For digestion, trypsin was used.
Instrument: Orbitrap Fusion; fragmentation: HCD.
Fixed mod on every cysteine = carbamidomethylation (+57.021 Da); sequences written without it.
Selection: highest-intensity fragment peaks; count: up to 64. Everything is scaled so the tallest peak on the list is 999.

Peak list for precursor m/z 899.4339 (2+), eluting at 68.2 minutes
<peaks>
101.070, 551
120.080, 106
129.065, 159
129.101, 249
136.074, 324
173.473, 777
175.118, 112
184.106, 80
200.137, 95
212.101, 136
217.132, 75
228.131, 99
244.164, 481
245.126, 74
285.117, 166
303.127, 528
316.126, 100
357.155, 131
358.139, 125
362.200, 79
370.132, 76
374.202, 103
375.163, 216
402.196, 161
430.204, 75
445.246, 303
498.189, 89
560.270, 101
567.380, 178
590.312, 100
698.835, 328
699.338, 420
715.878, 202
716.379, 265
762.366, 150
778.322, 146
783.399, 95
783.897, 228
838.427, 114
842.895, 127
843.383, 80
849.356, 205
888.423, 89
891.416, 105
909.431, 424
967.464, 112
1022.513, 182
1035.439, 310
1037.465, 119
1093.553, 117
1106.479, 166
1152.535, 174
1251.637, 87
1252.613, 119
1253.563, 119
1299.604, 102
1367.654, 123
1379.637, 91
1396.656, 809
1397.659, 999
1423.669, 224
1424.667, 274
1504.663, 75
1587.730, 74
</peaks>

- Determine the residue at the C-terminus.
  K = lysine.

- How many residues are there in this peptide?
  Residues: 17.

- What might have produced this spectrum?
  SSQVPFGQEFTVEASGK (99%)

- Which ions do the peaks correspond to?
  y4 (362.200), y6 +VE (590.312), y8 +FT (838.427), y9 +E (967.464), y11 +GQ (1152.535), y12 +F (1299.604), y13 +P (1396.656), y13++ (698.835), b3 +SSQ (303.127), b4 +V (402.196), y1-H2O (129.101), y13-NH3 (1379.637), b3-H2O (285.117), a4 (374.202), internal PFGQ (430.204), imm Q (101.070), imm F (120.080), y13++ isotope (699.338), y13 isotope (1397.659)

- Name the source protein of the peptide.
  Complement C3-like protein (ROHU_003907, A0A498NSD4), residues 253 to 269.